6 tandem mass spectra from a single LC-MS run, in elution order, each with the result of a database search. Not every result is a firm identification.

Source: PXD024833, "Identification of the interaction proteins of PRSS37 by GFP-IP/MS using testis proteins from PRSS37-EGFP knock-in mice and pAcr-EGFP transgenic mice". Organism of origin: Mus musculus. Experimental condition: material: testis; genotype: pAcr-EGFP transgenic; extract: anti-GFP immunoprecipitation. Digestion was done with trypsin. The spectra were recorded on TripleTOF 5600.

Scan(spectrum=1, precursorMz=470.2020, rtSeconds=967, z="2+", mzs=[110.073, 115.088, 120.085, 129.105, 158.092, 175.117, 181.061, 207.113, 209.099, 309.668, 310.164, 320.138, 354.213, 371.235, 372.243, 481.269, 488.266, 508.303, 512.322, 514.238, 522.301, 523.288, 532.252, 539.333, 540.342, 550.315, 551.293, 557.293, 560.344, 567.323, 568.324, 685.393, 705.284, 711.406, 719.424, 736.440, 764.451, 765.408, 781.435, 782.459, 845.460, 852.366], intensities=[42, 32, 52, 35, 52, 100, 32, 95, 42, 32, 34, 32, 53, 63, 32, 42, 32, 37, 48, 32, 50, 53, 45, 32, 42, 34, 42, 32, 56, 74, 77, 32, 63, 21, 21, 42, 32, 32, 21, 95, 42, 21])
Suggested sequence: unidentified

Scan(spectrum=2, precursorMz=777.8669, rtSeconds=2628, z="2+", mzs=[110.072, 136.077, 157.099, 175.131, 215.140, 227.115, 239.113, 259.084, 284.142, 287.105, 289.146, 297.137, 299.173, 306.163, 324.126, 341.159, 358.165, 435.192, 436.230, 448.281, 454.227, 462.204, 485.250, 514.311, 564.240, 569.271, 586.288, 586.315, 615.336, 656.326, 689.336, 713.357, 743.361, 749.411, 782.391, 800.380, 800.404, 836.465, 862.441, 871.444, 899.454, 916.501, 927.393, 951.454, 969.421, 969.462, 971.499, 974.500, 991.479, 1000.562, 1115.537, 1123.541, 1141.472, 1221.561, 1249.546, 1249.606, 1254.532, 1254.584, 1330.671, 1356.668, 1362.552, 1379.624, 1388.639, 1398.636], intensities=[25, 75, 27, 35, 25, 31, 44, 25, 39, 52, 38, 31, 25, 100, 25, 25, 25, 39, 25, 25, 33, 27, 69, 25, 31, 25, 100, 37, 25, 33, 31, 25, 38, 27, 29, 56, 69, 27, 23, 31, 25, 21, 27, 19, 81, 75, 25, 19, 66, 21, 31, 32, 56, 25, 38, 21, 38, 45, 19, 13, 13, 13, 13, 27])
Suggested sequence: no reliable match

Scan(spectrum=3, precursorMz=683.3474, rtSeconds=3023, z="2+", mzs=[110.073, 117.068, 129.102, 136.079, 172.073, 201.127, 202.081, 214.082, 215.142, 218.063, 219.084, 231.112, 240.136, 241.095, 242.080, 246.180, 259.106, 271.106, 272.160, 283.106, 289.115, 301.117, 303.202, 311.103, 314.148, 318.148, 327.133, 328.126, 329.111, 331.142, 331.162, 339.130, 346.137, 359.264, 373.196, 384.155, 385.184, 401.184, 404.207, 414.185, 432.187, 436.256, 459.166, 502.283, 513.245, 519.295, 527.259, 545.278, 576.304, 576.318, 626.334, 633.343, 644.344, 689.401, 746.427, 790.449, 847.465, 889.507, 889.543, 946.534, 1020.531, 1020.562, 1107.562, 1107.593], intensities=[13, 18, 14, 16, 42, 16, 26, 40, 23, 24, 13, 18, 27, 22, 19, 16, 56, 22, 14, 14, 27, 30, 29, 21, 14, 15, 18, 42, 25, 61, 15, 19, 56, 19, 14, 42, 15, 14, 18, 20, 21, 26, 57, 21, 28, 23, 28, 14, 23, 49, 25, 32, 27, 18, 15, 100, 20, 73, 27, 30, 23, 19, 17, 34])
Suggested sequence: no reliable match

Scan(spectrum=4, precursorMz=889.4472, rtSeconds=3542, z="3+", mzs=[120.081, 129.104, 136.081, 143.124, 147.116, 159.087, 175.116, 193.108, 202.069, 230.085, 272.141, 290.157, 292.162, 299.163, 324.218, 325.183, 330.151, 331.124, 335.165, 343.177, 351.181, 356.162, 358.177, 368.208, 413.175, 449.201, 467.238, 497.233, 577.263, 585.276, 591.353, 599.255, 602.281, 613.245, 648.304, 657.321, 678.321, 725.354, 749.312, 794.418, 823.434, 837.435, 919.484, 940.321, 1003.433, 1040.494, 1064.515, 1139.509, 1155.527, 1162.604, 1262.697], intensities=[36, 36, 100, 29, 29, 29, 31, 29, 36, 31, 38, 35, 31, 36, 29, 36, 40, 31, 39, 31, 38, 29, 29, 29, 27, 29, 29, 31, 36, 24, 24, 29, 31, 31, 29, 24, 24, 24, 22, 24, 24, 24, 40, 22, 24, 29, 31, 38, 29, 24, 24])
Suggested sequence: unidentified

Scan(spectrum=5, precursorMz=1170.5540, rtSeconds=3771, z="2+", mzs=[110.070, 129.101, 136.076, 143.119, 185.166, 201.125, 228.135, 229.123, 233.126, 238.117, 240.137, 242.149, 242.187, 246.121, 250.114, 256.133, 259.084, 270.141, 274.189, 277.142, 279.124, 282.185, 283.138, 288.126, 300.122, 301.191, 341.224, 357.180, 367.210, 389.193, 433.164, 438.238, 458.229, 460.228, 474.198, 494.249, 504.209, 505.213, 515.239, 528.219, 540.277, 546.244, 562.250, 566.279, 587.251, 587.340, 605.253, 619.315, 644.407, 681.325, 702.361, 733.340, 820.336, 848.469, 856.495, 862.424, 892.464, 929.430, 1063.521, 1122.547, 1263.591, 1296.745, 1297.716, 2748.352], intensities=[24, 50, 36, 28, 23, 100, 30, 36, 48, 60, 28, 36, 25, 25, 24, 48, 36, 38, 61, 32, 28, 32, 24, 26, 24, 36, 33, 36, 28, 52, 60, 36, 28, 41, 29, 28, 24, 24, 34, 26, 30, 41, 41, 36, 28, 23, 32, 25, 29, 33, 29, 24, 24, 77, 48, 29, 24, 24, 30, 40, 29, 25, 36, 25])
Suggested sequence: none found

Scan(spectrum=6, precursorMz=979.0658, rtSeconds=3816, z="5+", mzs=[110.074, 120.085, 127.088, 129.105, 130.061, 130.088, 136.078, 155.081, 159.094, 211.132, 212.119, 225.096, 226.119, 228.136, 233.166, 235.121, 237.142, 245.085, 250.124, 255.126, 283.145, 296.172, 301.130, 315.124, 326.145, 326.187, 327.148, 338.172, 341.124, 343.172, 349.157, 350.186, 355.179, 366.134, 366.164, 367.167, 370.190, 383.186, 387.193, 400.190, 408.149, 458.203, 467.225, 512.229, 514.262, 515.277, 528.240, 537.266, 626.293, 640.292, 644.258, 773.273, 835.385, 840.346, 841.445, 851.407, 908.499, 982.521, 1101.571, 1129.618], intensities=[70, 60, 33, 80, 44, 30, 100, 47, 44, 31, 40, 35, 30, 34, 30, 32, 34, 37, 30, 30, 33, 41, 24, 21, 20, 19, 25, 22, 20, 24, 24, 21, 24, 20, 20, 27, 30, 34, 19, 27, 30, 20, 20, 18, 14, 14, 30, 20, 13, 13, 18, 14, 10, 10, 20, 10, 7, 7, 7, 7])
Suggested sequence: unassigned